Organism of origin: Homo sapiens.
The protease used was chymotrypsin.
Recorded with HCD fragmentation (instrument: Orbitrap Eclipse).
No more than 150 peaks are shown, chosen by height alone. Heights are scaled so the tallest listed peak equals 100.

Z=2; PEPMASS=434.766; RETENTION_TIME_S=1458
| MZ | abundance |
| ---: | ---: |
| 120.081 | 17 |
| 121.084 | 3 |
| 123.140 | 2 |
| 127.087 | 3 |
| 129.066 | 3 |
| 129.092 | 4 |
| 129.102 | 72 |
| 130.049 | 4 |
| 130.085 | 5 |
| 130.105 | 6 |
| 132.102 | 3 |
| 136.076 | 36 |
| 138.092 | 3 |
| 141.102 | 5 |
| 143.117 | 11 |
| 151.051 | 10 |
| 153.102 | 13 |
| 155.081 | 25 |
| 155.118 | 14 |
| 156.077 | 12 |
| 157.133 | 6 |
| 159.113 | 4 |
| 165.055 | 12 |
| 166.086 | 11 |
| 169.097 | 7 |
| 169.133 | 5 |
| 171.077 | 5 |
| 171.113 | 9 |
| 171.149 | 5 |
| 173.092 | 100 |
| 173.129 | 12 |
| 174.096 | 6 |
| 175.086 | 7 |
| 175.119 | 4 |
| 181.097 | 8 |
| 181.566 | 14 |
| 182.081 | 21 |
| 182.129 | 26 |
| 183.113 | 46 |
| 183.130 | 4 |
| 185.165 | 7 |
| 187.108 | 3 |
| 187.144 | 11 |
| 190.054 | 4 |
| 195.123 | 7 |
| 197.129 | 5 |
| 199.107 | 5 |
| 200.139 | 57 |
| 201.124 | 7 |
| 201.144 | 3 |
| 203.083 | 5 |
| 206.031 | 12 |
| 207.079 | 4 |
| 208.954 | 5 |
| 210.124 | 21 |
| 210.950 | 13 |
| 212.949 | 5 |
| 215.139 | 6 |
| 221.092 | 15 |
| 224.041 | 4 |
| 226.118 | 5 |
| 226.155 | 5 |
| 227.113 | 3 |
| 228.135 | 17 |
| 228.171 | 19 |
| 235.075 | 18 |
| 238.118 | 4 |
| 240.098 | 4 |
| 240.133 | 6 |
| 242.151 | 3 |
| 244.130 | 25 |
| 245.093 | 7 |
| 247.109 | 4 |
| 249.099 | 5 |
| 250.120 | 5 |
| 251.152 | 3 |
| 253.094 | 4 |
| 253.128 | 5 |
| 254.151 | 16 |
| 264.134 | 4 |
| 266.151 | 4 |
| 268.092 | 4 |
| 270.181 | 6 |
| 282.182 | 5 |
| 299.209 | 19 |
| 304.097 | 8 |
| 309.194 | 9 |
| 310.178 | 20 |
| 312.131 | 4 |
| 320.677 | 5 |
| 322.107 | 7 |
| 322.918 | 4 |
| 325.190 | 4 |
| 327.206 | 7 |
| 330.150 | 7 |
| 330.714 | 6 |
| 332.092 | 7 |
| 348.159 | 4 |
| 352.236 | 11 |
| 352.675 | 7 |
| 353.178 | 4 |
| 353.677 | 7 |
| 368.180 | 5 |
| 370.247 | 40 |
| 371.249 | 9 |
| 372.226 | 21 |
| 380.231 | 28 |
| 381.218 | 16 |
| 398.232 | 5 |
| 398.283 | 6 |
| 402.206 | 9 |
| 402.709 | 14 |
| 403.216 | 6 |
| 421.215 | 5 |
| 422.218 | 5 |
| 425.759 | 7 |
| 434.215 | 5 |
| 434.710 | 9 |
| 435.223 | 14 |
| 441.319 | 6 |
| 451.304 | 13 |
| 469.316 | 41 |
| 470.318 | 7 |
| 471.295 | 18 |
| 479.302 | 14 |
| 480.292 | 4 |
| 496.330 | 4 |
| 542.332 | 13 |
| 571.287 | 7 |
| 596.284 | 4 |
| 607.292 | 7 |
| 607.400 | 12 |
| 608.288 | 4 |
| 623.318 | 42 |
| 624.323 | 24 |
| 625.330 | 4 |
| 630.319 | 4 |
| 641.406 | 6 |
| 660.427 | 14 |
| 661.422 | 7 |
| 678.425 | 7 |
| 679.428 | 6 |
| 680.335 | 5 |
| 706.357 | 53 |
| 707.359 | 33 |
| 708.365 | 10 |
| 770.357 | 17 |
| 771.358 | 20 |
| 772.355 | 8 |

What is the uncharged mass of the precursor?
Neutral mass = 2 × (m/z − 1.00728) = 867.517 Da.

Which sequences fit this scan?
QVVAVKAPG, confident, 99%

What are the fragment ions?
- y2, 173.092
- y3, 244.130
- y4, 372.226
- y5, 471.295
- y6, 542.332
- y7, 641.406
- b2, 228.135
- b3, 327.206
- y2-H2O, 155.081
- y3-H2O, 226.118
- b2-H2O, 210.124
- b3-H2O, 309.194
- b3-NH3, 310.178
- b4-H2O, 380.231
- b4-NH3, 381.218
- b5-H2O, 479.302
- b6-H2O, 607.400
- b7-H2O, 678.425
- a2, 200.139
- a3, 299.209
- precursor-H2O(2+), 425.759
- int(VVA), 270.181
- int(AVKA), 370.247
- y2 iso1, 174.096
- a2 iso1, 201.144
- int(AVKA) iso1, 371.249
- b7-H2O iso1, 679.428

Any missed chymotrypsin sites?
None.

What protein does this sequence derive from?
60 kDa heat shock protein, mitochondrial (HSPD1, P10809), residues 296 to 304.

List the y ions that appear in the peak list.
y2, y3, y4, y5, y6 and y7.